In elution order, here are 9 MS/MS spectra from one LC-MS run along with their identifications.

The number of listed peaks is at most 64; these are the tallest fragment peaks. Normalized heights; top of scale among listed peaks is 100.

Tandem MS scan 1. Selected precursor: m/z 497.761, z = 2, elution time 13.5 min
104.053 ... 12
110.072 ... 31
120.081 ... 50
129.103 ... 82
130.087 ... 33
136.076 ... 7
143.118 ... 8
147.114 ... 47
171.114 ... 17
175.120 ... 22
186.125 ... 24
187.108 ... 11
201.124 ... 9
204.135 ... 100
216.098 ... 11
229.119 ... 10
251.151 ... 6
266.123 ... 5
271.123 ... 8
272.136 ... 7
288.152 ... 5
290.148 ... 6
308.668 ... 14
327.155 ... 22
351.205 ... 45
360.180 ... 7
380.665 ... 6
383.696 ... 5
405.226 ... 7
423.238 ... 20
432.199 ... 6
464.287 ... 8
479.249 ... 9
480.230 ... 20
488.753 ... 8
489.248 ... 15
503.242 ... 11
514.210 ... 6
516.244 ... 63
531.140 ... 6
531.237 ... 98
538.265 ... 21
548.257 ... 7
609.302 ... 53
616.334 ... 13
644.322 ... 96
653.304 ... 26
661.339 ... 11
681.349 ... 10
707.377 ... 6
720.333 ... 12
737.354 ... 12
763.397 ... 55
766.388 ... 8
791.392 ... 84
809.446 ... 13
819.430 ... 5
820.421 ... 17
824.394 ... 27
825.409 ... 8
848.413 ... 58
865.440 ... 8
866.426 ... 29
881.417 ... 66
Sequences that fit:
* MRNEIFGK, probability 0.90
Bond coverage: 5 of 7 | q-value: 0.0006 | Measured neutral mass: 993.507 Da | Order not fixed by the main ion series: M1-R2, N3-E4
Labelled peaks:
147.114 y1
204.135 y2
351.205 y3
464.287 y4
707.377 y6
288.152 b2
531.237 b4
266.123 b4 2+
644.322 b5
791.392 b6
848.413 b7
129.103 y1-H2O
130.087 y1-NH3
186.125 y2-H2O
187.108 y2-NH3
423.238 y7-H2O 2+
271.123 b2-NH3
514.210 b4-NH3
503.242 a4
763.397 a6
820.421 a7
488.753 precursor-H2O 2+
489.248 precursor-NH3 2+
104.053 immonium M
120.081 immonium F

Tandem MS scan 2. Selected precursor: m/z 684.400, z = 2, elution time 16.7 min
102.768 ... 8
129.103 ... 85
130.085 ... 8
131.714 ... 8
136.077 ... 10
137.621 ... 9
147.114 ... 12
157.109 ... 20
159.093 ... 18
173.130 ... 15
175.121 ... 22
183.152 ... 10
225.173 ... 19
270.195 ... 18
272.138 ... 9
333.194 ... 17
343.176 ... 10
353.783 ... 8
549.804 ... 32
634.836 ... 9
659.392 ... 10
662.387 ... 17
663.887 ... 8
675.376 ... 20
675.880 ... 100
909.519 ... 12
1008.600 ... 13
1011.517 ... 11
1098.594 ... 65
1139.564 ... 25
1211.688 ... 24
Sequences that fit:
* RIPGVGETVVAGGR, probability 0.90
Bond coverage: 6 of 13 | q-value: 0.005 | Measured neutral mass: 1366.785 Da | Order not fixed by the main ion series: P3-E7, T8-V9, A11-G13
Labelled peaks:
175.121 y1
659.392 y7
1098.594 y12
549.804 y12 2+
1211.688 y13
270.195 b2
909.519 b9
1008.600 b10
157.109 y1-H2O
272.138 y3-NH3
343.176 y4-NH3
675.880 precursor-NH3 2+

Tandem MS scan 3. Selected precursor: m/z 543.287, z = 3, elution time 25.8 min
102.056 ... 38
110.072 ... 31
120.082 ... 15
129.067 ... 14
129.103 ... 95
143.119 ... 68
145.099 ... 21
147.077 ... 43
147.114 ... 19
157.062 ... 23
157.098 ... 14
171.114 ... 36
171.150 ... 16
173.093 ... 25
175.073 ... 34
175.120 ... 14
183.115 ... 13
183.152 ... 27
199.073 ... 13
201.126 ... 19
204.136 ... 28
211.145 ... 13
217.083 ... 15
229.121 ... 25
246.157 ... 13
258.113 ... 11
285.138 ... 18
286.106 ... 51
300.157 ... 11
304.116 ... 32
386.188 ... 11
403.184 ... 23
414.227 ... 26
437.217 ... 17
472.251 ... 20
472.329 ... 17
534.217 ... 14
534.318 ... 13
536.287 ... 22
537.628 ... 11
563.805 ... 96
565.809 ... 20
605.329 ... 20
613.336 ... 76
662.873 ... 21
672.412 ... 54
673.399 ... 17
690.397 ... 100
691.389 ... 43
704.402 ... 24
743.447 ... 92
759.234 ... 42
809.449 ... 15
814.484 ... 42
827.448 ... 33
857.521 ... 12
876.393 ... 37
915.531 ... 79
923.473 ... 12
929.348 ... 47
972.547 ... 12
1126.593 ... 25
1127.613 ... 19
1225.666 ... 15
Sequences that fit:
* SSEVVGEIHPEFLGK, probability 0.99
Bond coverage: 7 of 14 | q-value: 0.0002 | Measured neutral mass: 1626.839 Da | Order not fixed by the main ion series: G6-I8, H9-L13
Labelled peaks:
147.114 y1
204.136 y2
827.448 y7
414.227 y7 2+
1126.593 y10
563.805 y10 2+
1225.666 y11
613.336 y11 2+
662.873 y12 2+
175.073 b2
304.116 b3
403.184 b4
129.103 y1-H2O
157.062 b2-H2O
286.106 b3-H2O
147.077 a2
300.157 int(GEI)
437.217 int(GEIH)
102.056 immonium E
110.072 immonium H
120.082 immonium F
Further peaks fit a co-eluting peptide: AVTAAEALLAR (2+), giving b2 171.114, y1 175.120, y2 246.157, y4 472.329, y6 672.412, y7 743.447, y8 814.484, y9 915.531

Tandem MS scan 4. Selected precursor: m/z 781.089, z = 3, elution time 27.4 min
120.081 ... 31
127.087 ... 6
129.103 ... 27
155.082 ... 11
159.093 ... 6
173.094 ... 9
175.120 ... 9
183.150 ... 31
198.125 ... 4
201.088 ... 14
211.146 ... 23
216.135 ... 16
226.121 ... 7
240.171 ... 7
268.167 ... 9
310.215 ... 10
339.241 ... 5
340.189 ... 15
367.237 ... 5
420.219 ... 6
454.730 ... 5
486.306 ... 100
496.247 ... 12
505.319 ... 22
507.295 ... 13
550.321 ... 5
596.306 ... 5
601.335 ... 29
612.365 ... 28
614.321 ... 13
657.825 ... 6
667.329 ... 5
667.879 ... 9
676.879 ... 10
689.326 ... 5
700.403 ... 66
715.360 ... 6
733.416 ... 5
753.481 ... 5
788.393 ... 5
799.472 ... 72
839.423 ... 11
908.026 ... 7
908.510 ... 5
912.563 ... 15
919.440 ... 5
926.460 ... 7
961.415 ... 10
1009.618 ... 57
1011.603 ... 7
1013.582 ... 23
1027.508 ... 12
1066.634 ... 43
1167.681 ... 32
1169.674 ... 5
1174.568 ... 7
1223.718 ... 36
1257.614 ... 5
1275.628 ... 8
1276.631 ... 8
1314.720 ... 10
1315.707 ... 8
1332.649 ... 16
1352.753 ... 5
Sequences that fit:
* AESKPTPQSTFTGPIVVDPITR, probability 0.99
Bond coverage: 14 of 21 | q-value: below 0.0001 | Measured neutral mass: 2340.245 Da | Order not fixed by the main ion series: A1-E2, S3-T6, P7-Q8, P19-T21
Labelled peaks:
175.120 y1
486.306 y4
601.335 y5
700.403 y6
799.472 y7
912.563 y8
1009.618 y9
1066.634 y10
1167.681 y11
201.088 b2
614.321 b6
839.423 b8
420.219 b8 2+
926.460 b9
1027.508 b10
1174.568 b11
1275.628 b12
1332.649 b13
715.360 b14 2+
496.247 b5-NH3
596.306 b6-H2O
454.730 b9-H2O 2+
1257.614 b12-H2O
657.825 b13-H2O 2+
173.094 a2
127.087 int(GP-CO)
155.082 int(GP)
183.150 int(PI-CO)
198.125 int(PQ-CO)
211.146 int(PI)
216.135 int(SK)
226.121 int(PQ)
268.167 int(GPI)
310.215 int(PIV)
367.237 int(GPIV)
120.081 immonium F
1276.631 b12 M+1

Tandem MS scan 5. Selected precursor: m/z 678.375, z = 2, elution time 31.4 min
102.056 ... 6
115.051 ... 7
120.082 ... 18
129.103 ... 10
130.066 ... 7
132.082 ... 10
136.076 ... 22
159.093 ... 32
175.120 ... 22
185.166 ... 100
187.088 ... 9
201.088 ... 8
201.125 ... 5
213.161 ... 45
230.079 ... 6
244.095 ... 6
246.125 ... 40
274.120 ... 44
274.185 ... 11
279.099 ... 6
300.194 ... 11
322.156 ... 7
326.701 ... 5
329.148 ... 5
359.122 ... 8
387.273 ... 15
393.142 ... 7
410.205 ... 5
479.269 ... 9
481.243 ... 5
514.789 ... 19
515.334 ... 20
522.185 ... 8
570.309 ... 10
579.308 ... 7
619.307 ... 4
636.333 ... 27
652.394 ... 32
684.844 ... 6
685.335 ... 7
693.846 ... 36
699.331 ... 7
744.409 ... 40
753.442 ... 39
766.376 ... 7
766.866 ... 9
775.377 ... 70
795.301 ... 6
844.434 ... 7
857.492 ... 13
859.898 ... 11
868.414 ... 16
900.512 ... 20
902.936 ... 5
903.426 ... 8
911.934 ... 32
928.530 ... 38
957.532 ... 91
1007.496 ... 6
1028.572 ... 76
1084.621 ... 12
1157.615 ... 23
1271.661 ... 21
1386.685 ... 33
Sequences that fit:
* EAAGVALPEVFPR, probability 0.90
Bond coverage: 7 of 12 | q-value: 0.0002 | Measured neutral mass: 1354.735 Da | Order not fixed by the main ion series: E1-A2, P8-P12
Labelled peaks:
175.120 y1
744.409 y6
857.492 y7
928.530 y8
1084.621 y10
201.088 b2
329.148 b4
410.205 b5-H2O
481.243 b6-H2O
102.056 a1
120.082 immonium F
Further peaks fit a co-eluting peptide: VLSWYDNEAGFTHQLVR (3+), giving b2 213.161, b3 300.194, y3 387.273, y4 515.334, y5 652.394, y6 753.442, y7 900.512, y8 957.532, y9 1028.572, y10 1157.615, y11 1271.661, y12 1386.685

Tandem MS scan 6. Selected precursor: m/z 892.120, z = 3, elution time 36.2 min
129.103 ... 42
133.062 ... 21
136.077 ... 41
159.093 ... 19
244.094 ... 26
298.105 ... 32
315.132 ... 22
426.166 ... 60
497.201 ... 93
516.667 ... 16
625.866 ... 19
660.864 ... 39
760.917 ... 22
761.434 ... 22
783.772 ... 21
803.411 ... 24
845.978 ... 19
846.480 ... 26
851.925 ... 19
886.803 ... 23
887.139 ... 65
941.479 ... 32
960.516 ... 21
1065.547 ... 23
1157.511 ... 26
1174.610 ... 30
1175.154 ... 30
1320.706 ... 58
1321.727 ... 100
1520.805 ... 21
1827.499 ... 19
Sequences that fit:
* [Gln->pyro-Glu]-QADQAMNELGITVPVAIHADHYGIK, probability 0.90
Bond coverage: 7 of 24 | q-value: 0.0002 | Measured neutral mass: 2673.338 Da | Order not fixed by the main ion series: Q1-D3, M6-L9, G10-I11, T12-V13, P14-H18, A19-K25
Labelled peaks:
803.411 y7
1320.706 y12
660.864 y12 2+
1520.805 y14
760.917 y14 2+
845.978 y16 2+
298.105 b3
426.166 b4
497.201 b5
129.103 y1-H2O
315.132 int(ADQ)
136.077 immonium Y
846.480 y16 2+ M+1

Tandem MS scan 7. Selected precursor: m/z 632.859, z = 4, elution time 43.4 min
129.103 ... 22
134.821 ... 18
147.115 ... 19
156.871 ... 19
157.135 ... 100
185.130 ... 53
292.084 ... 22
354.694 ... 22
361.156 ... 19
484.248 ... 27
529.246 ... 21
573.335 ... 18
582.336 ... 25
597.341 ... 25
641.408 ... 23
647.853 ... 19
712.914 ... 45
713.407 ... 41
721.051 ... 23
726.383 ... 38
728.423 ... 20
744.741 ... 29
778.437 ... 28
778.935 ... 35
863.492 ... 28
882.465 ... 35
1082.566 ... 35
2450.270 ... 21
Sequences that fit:
* AIIAMAHKLGLEVVAEGVELAEHK, probability 0.90
Bond coverage: 8 of 23 | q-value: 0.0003 | Measured neutral mass: 2527.407 Da | Order not fixed by the main ion series: A1-I2, I3-H7, K8-V14, A15-E16, G17-V18, A21-H23
Labelled peaks:
147.115 y1
484.248 y4
597.341 y5
726.383 y6
882.465 y8
1082.566 y10
185.130 b2
354.694 b7 2+
129.103 y1-H2O
157.135 a2

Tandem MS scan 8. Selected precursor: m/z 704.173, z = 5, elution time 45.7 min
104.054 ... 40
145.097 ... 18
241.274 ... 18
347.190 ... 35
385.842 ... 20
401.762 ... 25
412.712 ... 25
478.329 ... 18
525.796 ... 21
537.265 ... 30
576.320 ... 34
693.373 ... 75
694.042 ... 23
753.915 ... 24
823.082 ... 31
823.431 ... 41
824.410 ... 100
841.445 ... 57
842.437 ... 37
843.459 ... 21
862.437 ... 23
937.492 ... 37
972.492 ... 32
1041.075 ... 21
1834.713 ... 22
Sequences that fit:
* LRPNPDMLLTGNDPVRLLAELDTMGEMHVLR, probability 0.90
Bond coverage: 9 of 30 | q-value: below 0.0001 | Measured neutral mass: 3515.829 Da | Order not fixed by the main ion series: L1-D6, G11-D13, P14-D22, G25-R31
Labelled peaks:
841.445 y7
972.492 y8
537.265 y9 2+
694.042 y18 3+
823.082 y22 3+
693.373 b6
347.190 b6 2+
824.410 b7
412.712 b7 2+
937.492 b8
525.796 b9 2+
576.320 b10 2+
823.431 y7-H2O
104.054 immonium M

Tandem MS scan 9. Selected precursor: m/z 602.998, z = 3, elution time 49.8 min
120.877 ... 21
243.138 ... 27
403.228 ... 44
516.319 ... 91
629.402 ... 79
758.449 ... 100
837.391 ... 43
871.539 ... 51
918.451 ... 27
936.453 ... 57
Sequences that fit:
* EGMKLDYVIEILLDR, probability 0.90
Bond coverage: 6 of 14 | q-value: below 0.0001 | Measured neutral mass: 1805.972 Da | Order not fixed by the main ion series: E1-Y7, L13-R15
Labelled peaks:
403.228 y3
516.319 y4
629.402 y5
758.449 y6
871.539 y7
837.391 b7
936.453 b8
918.451 b8-H2O
243.138 int(IE)

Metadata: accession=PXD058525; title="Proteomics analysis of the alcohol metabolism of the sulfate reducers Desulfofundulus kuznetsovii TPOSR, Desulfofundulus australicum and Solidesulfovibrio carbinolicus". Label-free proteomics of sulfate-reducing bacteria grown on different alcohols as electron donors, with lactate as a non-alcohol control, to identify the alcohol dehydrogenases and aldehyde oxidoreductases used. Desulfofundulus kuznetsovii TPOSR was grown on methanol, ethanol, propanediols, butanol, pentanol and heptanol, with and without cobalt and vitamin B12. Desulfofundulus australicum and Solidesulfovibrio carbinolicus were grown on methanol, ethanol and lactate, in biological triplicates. Sample conditions: material: cells; genotype: wild type; treatment: electron donor: ethanol; dose: 20 mM; medium: sulfate basal medium with cobalt and vitamin B12; time: mid-exponential phase. Digestion of the proteins employed trypsin. Peptides were fragmented with HCD and the spectra were recorded on Orbitrap Exploris 480.